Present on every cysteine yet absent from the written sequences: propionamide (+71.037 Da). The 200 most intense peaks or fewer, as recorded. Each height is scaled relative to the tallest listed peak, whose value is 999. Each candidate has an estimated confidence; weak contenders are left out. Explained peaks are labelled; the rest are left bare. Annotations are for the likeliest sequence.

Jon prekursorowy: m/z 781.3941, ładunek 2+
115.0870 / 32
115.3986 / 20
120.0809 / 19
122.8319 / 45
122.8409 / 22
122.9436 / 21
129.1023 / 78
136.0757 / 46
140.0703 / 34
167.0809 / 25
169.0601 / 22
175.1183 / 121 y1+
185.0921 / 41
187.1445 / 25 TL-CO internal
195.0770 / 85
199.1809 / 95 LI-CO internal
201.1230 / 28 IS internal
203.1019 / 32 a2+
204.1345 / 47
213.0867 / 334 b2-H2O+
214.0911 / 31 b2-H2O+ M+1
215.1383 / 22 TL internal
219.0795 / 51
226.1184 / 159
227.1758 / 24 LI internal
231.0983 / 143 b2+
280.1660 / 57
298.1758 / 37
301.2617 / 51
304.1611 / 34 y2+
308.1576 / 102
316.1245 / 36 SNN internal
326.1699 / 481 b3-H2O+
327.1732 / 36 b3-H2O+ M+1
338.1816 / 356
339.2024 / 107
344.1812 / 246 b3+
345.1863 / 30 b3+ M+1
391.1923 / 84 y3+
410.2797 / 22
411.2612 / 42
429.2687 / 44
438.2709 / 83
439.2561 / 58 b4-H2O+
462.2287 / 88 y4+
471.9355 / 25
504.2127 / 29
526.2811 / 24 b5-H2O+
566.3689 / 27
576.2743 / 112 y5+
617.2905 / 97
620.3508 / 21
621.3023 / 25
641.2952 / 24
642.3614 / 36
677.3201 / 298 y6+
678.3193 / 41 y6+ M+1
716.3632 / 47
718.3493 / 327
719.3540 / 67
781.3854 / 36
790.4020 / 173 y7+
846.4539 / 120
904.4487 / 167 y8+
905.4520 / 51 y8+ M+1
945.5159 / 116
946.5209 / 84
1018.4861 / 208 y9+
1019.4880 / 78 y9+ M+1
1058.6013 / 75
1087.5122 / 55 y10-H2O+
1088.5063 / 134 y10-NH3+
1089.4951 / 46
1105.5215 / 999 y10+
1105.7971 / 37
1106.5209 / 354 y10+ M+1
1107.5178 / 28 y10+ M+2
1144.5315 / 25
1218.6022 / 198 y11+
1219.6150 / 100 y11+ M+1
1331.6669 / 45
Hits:
#1 ETLISNNLTNASER, probability 0.99
Modified residues: none
Theoretical neutral mass: 1560.7744 Da
Precursor error: -0.5 ppm
Bonds covered: 12 of 13
Observed mass: 1560.774 Da
Order taken from the database: E1-T2

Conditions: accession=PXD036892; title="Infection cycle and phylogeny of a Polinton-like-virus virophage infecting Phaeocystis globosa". The study isolates and characterises a virophage (PgVV-14T) that co-infects the alga Phaeocystis globosa together with the giant virus PgV-14T. Proteomics was done on purified viral particles, a virophage-only lysate, and infected versus control cells at early, middle and late infection (4, 6 and 8 h). Recorded for this sample: method: Q Exactive HF. Protein digestion was performed with trypsin. Note that fragmentation was by HCD.